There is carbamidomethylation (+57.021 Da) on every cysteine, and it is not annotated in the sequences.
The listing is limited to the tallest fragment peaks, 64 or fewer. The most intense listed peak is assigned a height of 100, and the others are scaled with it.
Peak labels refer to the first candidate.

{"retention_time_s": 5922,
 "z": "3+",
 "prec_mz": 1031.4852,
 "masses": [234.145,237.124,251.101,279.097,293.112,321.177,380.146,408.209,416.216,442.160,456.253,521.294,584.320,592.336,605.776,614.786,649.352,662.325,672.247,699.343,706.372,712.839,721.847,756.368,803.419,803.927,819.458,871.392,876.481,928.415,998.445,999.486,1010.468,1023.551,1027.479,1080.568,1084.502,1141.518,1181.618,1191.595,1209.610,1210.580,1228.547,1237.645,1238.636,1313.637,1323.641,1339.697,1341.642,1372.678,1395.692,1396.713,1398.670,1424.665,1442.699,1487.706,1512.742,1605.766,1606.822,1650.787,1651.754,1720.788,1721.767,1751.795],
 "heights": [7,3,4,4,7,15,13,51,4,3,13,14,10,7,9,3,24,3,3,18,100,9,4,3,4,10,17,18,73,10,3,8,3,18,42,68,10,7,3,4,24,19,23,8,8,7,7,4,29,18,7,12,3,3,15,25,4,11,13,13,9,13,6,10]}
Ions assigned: 234.15 = y2, 321.18 = y3, 408.21 = y4, 521.29 = y5, 592.34 = y6, 649.35 = y7, 706.37 = y8, 819.46 = y9, 876.48 = y10, 1023.55 = y11, 1080.57 = y12, 1209.61 = y13, 1372.68 = y14, 1487.71 = y15, 1650.79 = y16, 1751.80 = y17, 456.25 = b4, 584.32 = b5, 699.34 = b6, 756.37 = b7, 871.39 = b8, 928.42 = b9, 1027.48 = b10, 1084.50 = b11, 1141.52 = b12, 1228.55 = b13, 614.79 = b13++, 1341.64 = b14, 1442.70 = b15, 721.85 = b15++, 1605.77 = b16, 1720.79 = b17, 1191.60 = y13-H2O, 1010.47 = b10-NH3, 605.78 = b13-H2O++, 1323.64 = b14-H2O, 662.33 = b14-H2O++, 1424.67 = b15-H2O, 712.84 = b15-H2O++, 998.45 = b19-NH3++, 999.49 = a10, 251.10 = internal YD-CO, 279.10 = internal YD, 293.11 = internal YE, 380.15 = internal TYD, 442.16 = internal YDY
Likeliest peptide: DALRQN[Deamidated]GDGVGGSITYDYEGFGIGGAISSSK
Probability correct: 98%
Modified residues: deamidation on N6; Bonds covered: 26 of 30; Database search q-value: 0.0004; Organism: Escherichia coli; Neutral mass: 3091.434 Da

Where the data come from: This one is from Escherichia coli. Sample details: strain: K-12; material: cell pellet; medium: M9 minimal medium with glucose. Digestion protease: trypsin. Instrument used: Q Exactive Plus. Fragmentation used: HCD.